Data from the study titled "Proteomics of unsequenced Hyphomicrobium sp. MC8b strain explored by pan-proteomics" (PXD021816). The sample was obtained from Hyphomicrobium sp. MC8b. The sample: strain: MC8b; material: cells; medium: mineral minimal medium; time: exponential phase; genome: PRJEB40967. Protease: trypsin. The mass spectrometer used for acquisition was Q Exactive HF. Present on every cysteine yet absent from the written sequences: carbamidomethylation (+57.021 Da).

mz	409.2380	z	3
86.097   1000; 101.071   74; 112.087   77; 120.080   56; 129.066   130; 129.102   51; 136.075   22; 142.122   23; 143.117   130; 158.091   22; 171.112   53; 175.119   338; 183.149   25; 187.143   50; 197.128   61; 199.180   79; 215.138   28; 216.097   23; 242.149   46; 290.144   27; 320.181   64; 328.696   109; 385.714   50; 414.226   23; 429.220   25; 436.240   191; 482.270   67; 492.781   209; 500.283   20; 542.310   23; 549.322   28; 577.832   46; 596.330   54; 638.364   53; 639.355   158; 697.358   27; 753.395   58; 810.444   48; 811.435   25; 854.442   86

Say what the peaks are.
175.12,y1 +R
290.14,y2 +D
328.70,y5^2 +PLR
385.71,y6^2 +N
436.24,y7^2 +T
492.78,y8^2 +L
549.32,y9^2 +L
577.83,y10^2 +G
129.07,b2 +AG
242.15,b3 +L
158.09,y1-NH3
429.22,y3-NH3
542.31,y4-NH3
638.36,y5-H2O
639.36,y5-NH3
320.18,y5-NH3^2
753.40,y6-NH3
854.44,y7-NH3
101.07,a2
143.12,internal-GL-CO
171.11,internal-GL
187.14,internal-LT-CO
197.13,internal-LT-H2O
215.14,internal-LT
216.10,internal-TN
482.27,internal-PLRD
86.10,imm(L/I)
112.09,imm(R-NH3)

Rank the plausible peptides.
AGLLTNPLRDR
Match confidence: near certain

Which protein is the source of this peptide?
Holliday junction branch migration complex subunit RuvB (ruvB, A0A1I7MZH9, Hyphomicrobium facile), residues 161 to 171; number of other genes with the same peptide: 1.